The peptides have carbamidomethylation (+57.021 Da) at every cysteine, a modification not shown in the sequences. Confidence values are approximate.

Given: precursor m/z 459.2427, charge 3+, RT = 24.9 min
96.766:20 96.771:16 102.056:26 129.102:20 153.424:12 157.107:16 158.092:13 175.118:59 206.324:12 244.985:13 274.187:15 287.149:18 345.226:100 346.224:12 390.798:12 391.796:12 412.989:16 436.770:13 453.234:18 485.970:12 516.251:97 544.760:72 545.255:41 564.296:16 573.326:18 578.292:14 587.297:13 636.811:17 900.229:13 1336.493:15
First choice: RRMETELDGLR, 99%
Elemental formula: C55H98N20O19S
Monoisotopic mass: 1374.7038 Da
Error: +1.8 ppm
Matched intensity: 58%
Cleavages seen: 6 of 10
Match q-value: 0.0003
Source protein: 3-hydroxyanthranilate 3,4-dioxygenase (Haao, P46953)
Residues: 107-117
Observed mass: 1374.706 Da
Order taken from the database: M3-E4, T5-E6, L7-D8
Assigned peaks: immonium E 102.056 | b2 2+ 157.107 | y1-NH3 158.092 | y1 175.118 | b4 2+ 287.149 | y3 345.226 | parent-H2O 3+ 453.234 | b8 2+ 516.251 | b9 2+ 544.760 | y5 573.326

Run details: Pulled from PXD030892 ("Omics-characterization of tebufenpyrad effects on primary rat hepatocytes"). Organism: Rattus norvegicus. The sample: treatment: vehicle (DMSO); dose: 0 µM (1% DMSO); time: 24 h. The protein sample was treated with trypsin for digestion. The instrument used was Q Exactive.